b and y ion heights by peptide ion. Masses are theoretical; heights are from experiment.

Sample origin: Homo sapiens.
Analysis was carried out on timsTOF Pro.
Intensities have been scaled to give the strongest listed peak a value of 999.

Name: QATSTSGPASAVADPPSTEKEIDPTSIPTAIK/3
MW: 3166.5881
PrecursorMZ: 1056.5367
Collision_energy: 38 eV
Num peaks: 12
301.151 933 b3
529.334 751 y5
576.262 239 b6
633.284 561 b7
801.374 677 b9
927.551 297 y9
962.517 669 y18 2+
1042.578 652 y10
1055.549 694 y20 2+
1058.511 760 b12
1121.030 578 b23 2+
1340.190 999 y27 2+

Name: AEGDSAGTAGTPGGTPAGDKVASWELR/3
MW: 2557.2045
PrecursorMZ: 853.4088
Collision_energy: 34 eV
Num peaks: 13
460.167 962 b5
531.205 564 b6
690.357 518 y5
760.311 860 b9
772.397 971 y15 2+
820.923 990 y16 2+
871.447 657 y17 2+
899.958 999 y18 2+
935.476 574 y19 2+
986.000 731 y20 2+
1014.511 527 y21 2+
1103.584 407 y9
1231.643 629 y11

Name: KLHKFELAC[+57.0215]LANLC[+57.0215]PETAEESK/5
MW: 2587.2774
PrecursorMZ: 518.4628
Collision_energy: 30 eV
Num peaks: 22
282.137 530 y5 2+
363.187 408 y3
379.245 926 b3
392.229 564 b6 2+
445.709 362 y8 2+
448.771 473 b7 2+
484.290 465 b8 2+
492.230 309 y4
507.340 263 b4
525.724 210 y9 2+
563.267 999 y5
564.305 34 b9 2+
620.847 324 b10 2+
656.366 496 b11 2+
664.315 461 y6
713.387 255 b12 2+
769.929 336 b13 2+
783.451 225 b6
793.357 76 y7
890.410 480 y8
896.535 206 b7
967.572 195 b8

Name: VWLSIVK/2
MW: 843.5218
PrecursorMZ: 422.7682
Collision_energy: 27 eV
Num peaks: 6
246.181 228 y2
359.265 912 y3
446.297 901 y4
559.381 630 y5
599.355 652 b5
745.461 999 y6

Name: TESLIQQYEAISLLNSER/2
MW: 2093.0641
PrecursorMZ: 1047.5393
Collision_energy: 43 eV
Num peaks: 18
318.130 999 b3
391.194 523 y3
431.214 402 b4
505.237 684 y4
544.298 442 b5
618.321 912 y5
672.356 329 b6
731.405 375 y6
800.415 456 b7
818.437 590 y7
931.521 396 y8
1002.558 154 y9
1092.521 248 b9
1131.600 490 y10
1163.558 402 b10
1276.642 174 b11
1294.664 275 y11
1550.781 268 y13

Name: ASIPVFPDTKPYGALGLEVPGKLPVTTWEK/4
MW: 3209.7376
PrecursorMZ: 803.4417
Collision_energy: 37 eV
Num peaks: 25
369.213 586 b4
430.729 999 y7 2+
462.235 932 y3
468.282 509 b5
487.271 913 y8 2+
551.319 739 y9 2+
563.282 384 y4
615.350 643 b6
628.356 864 y11 2+
664.330 932 y5
677.890 663 y12 2+
687.359 682 b13 2+
742.411 701 y13 2+
763.398 403 y6
779.419 672 b15 2+
827.464 711 y15 2+
860.451 922 y7
884.006 663 y16 2+
919.525 86 y17 2+
948.035 778 y18 2+
973.535 720 y8
1029.567 797 y19 2+
1078.094 643 y20 2+
1250.178 192 y23 2+
1255.704 336 y11

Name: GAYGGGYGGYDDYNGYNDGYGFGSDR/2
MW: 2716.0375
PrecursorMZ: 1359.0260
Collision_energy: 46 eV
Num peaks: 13
377.178 747 y3
434.199 532 y4
581.268 999 y5
626.257 616 b7
638.289 831 y6
683.278 784 b8
858.374 318 y8
903.363 448 b10
973.401 327 y9
1087.444 672 y10
1133.417 420 b12
1296.480 644 b13
1467.545 177 b15

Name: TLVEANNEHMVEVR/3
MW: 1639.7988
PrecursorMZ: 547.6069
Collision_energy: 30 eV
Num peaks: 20
215.139 482 b2
274.187 335 y2
314.207 375 b3
385.703 352 y6 2+
403.230 403 y3
450.224 556 y7 2+
502.298 517 y4
507.245 641 y8 2+
514.287 477 b5
564.267 420 y9 2+
599.785 999 y10 2+
633.339 74 y5
664.307 738 y11 2+
713.841 551 y12 2+
770.383 562 y13 2+
770.398 449 y6
899.440 482 y7
1013.483 369 y8
1139.515 477 b10
1198.563 148 y10

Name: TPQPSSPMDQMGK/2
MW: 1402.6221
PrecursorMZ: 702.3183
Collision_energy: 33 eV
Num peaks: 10
327.166 620 b3
335.175 907 y3
463.233 896 y4
511.251 344 b5
578.260 919 y5
598.283 838 b6
806.354 299 y7
893.386 999 y8
980.418 539 y9
1077.470 907 y10